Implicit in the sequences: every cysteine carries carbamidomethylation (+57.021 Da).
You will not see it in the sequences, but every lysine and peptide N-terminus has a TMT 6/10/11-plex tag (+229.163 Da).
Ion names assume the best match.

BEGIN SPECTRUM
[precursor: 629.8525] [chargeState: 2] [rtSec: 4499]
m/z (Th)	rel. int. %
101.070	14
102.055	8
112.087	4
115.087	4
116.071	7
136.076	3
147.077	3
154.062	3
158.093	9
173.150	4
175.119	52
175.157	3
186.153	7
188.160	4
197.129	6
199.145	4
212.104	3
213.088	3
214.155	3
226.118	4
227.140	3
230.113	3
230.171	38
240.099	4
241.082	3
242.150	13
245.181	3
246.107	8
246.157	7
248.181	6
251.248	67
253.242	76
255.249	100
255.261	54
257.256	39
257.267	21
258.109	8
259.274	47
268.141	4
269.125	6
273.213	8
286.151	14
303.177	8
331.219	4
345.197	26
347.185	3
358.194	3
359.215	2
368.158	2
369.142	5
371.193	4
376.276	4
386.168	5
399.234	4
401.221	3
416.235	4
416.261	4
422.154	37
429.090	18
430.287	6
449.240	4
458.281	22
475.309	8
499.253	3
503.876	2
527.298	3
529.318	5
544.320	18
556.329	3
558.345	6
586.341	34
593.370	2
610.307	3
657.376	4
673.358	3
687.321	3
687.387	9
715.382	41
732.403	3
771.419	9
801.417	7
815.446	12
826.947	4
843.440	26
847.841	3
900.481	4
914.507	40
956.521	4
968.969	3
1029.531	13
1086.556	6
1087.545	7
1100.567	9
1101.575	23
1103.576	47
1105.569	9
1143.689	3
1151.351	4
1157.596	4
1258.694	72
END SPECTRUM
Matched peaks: 175.119 is y1 | 303.177 is y2 | 416.261 is y3 | 544.320 is y4 | 673.358 is y5 | 801.417 is y6 | 914.507 is y7 | 345.197 is b1 | 458.281 is b2 | 586.341 is b3 | 715.382 is b4 | 843.440 is b5 | 956.521 is b6 | 158.093 is y1-17 | 286.151 is y2-17 | 399.234 is y3-17 | 527.298 is y4-17 | 449.240 is y7-17^2 | 430.287 is a2 | 558.345 is a3 | 687.387 is a4 | 815.446 is a5 | 1258.694 is prec | 368.158 is QEQ-18 internal | 371.193 is LQE internal | 386.168 is QEQ internal | 499.253 is LQEQ internal | 101.070 is Imm-Q | 102.055 is Imm-E | 112.087 is Imm-R-17 | 230.171 is cleaved tag
Peptide call: DLQEQLQR
Confidence in the match: 99%
Modifications: only the fixed ones
Chemical formula: C50[13C]4H92N15[15N]O18
Theoretical neutral mass: 1257.6880 Da
Error: +1.9 ppm
Explained intensity: 39%
Cleavages seen: 7 of 7
Species: Cyprinodon variegatus
Precursor neutral mass: 1257.690 Da
Stretches of unproven order: none

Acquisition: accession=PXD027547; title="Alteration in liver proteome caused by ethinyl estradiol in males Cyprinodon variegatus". Source organism: Cyprinodon variegatus. The sample: run type: fraction series; material: liver; sex: male; TMT mix: 5 ethinyl estradiol 100 ng/L pools and 5 solvent control (DMSO) pools; time: 7 days exposure. The protease used was trypsin. MS/MS acquired on LTQ Orbitrap Elite.